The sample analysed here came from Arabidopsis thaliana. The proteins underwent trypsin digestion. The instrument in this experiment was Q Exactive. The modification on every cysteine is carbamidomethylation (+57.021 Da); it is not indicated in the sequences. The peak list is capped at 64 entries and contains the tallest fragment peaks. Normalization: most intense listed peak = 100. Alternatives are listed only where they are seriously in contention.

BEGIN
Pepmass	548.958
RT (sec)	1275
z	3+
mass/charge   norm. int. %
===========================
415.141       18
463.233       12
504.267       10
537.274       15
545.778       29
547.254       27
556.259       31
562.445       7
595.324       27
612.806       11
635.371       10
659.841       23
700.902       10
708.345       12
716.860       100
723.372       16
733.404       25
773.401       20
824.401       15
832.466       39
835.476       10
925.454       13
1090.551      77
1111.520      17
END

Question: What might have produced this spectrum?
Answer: VINEVEEVTKNNTR
Est. probability: 0.99

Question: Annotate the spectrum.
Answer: y12(2+) at 716.86 | y9 at 1090.55 | y7 at 832.47 | y9(2+) at 545.78 | y10(2+) at 595.32 | y6 at 733.40 | y11(2+) at 659.84 | y13(2+) at 773.40 | y9-NH3(2+) at 537.27 | y12-NH3(2+) at 708.35

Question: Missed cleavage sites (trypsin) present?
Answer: 1 in total, after K10.